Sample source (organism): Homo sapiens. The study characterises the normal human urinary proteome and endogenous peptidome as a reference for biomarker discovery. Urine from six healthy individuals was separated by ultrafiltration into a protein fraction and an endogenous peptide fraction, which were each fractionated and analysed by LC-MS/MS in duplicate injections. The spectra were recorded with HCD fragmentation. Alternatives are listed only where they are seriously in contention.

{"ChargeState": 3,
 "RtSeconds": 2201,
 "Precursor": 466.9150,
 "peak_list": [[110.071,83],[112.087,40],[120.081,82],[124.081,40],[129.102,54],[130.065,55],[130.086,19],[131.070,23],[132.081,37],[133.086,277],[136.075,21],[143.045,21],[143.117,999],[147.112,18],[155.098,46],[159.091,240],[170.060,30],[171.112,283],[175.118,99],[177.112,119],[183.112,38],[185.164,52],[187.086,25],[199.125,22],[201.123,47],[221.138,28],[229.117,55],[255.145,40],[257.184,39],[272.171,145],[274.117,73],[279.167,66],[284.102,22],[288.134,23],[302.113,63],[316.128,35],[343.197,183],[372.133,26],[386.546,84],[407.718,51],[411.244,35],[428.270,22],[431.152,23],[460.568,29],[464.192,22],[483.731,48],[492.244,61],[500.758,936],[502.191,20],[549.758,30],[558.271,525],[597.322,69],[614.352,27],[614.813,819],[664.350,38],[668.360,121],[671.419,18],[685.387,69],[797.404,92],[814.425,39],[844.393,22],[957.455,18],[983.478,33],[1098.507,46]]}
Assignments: 175.118: y1; 272.171: y2; 428.270: y3; 614.352: y4; 685.387: y5; 343.197: y5++; 814.425: y6; 407.718: y6++; 500.758: y7++; 558.271: y8++; 614.813: y9++; 664.350: y10++; 171.112: b2; 255.145: y2-NH3; 411.244: y3-NH3; 597.322: y4-NH3; 668.360: y5-NH3; 797.404: y6-NH3; 983.478: y7-NH3; 492.244: y7-NH3++; 1098.507: y8-NH3; 549.758: y8-NH3++; 143.117: a2; 201.123: int. ID-CO; 229.117: int. ID; 274.117: int. DW-CO; 288.134: int. WE-CO; 302.113: int. DW; 316.128: int. WE; 431.152: int. DWE; 502.191: int. DWEA; 112.087: immonium R-NH3; 159.091: immonium W
Proposed peptide: AVIDWEAWRPR
Conf.: confident
Alternatives: none
PTMs: none
Chemical formula: C65H95N19O16
Error: +2.0 ppm
Backbone bonds with an ion: 10 of 10
From protein: Hyaluronidase-1 (HYAL1, Q12794)
Residues: 126-136
Measured neutral mass: 1397.723 Da
Residues the ladder does not order: none